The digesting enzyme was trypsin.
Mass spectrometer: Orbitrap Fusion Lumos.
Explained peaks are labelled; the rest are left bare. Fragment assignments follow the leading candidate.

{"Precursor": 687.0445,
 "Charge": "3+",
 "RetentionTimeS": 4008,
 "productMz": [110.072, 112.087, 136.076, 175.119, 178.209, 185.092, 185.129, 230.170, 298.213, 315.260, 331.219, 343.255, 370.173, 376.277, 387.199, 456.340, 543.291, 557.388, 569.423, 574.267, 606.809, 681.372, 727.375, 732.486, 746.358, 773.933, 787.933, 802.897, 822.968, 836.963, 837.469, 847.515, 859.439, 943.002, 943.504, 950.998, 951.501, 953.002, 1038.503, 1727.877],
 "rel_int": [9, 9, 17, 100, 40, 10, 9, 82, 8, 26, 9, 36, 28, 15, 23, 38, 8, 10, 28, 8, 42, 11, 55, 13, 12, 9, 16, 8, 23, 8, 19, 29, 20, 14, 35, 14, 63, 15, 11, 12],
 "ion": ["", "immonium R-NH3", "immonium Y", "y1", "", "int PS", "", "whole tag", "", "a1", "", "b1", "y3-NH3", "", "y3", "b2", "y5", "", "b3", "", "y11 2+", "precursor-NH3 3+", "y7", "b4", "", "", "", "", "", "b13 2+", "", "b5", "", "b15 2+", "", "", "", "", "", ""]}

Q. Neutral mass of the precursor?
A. 2058.112 Da [(m/z − 1.00728) × 3].

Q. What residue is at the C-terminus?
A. Arginine, written R.

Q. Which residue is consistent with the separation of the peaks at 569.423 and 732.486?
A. The two peaks differ by 163.063; this matches tyrosine (Y), residue mass 163.063.

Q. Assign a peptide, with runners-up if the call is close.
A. [+229.1629]-LLIYDNTNRPSGVPDR, 99%

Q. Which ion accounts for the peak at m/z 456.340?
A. The peak at m/z 456.340 is assigned to b2, which represents the first 2 residues (LL), charge 1+.

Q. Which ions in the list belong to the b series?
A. b1, b2, b3, b4, b5, b13 and b15.

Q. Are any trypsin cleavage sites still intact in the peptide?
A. It has none.